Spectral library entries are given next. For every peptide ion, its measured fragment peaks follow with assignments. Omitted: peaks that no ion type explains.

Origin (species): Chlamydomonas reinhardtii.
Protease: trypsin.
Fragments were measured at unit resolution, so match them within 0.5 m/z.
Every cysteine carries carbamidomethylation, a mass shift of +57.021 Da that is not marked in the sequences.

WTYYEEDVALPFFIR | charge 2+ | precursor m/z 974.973
1) <679.46, 100> [y5]
2) <680.44, 21> [y5+i]
3) <792.56, 36> [y6]
4) <793.63, 13> [y6+i]
5) <863.59, 32> [y7]
6) <864.64, 14> [y7+i]
7) <945.65, 4> [y8-NH3]
8) <962.77, 11> [y8]
9) <963.72, 4> [y8+i]
10) <1068.55, 8> [b8-H2O]
11) <1069.54, 5> [b8-H2O+i]
12) <1077.76, 11> [y9]
13) <1078.79, 8> [y9+i]
14) <1086.64, 13> [b8]
15) <1087.71, 5> [b8+i]
16) <1139.56, 9> [b9-H2O]
17) <1140.52, 4> [b9-H2O+i]
18) <1157.62, 20> [b9]
19) <1158.56, 10> [b9+i]
20) <1206.67, 11> [y10]
21) <1207.68, 6> [y10+i]
22) <1252.70, 19> [b10-H2O]
23) <1253.64, 6> [b10-H2O+i]
24) <1270.62, 32> [b10]
25) <1271.57, 14> [b10+i]
26) <1335.71, 6> [y11]
27) <1336.81, 6> [y11+i]
28) <1498.86, 6> [y12]
29) <1499.86, 4> [y12+i]
Chance of being right: 0.99